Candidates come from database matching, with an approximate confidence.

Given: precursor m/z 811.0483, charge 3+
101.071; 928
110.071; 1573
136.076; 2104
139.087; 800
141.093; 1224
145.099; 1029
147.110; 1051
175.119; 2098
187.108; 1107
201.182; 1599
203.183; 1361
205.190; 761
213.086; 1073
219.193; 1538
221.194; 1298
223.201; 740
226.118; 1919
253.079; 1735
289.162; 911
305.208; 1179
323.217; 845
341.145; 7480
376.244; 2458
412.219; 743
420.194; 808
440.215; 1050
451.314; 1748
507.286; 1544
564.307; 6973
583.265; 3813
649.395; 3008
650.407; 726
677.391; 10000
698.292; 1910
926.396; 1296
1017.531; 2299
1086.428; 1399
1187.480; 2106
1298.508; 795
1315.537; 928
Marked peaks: 175.119 [y1 +R]; 289.162 [y2 +N]; 420.194 [y3 +M]; 583.265 [y4 +Y]; 698.292 [y5 +D]; 926.396 [y7 +DI]; 1086.428 [y8 +C[Carbamidomethyl]]; 1187.480 [y9 +T]; 1315.537 [y10 +Q]; 376.244 [b1 +[iTRAQ8plex]-A]; 507.286 [b2 +M]; 564.307 [b3 +G]; 677.391 [b4 +I]; 1017.531 [b7 +PQD]; 1298.508 [y10-NH3]; 649.395 [a4]; 226.118 [internal-PQ]; 341.145 [internal-PQD]; 440.215 [internal-PQDV]; 101.071 [imm. Q]; 136.076 [imm. Y]
Ranking: {"[iTRAQ8plex]-AMGIPQDVQTC[Carbamidomethyl]DIDYMNR": 0.99}
PTMs: an iTRAQ 8-plex tag on the N-terminus and carbamidomethylation on C11
Formula: C94[13C]7H163N28[15N]O34S3
Calculated mass: 2430.1285 Da
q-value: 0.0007
Species: Penaeus vannamei

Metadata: The sample comes from Penaeus vannamei. Conditions of this sample: material: hepatopancreas; treatment: white spot syndrome virus infection; time: 12 h post infection. The proteins had been digested by trypsin. Analysis was carried out on Q Exactive HF.